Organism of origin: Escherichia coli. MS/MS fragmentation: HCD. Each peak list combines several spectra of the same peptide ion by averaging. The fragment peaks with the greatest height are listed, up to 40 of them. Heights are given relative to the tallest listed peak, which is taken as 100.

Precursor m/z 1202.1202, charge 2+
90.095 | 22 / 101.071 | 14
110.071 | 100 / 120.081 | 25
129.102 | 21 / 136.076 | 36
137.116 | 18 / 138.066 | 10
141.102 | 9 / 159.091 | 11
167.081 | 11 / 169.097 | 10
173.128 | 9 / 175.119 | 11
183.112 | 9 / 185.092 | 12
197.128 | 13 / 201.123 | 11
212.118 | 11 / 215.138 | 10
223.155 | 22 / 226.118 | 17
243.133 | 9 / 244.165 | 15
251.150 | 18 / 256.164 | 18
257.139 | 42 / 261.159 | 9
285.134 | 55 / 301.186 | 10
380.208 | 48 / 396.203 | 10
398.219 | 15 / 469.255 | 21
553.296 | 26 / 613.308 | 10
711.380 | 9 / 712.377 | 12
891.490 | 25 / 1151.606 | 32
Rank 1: HFLALEAENNLPYPQLPAEAR[Label:13C(6)15N(4)]
Confidence: good
Other candidates: none in contention
PTMs: a heavy SILAC label on R21
Formula: C103[13C]6H165N25[15N]4O32
Matched intensity: 67%
Bond coverage: 8 of 20
Organism: Escherichia coli
Fragment annotation: 256.164 y2 +AR[Label:13C(6)15N(4)], 553.296 y5 +PAE, 891.490 y8 +PQL, 1151.606 y10 +PY, 285.134 b2 +HF, 398.219 b3 +L, 469.255 b4 +A, 711.380 b6 +LE, 380.208 b3-H2O, 257.139 a2, 141.102 int. PA-CO, 169.097 int. PA, 215.138 int. LE-CO, 226.118 int. PQ, 243.133 int. LE, 261.159 int. FL, 101.071 Imm-Q, 110.071 Imm-H, 120.081 Imm-F, 136.076 Imm-Y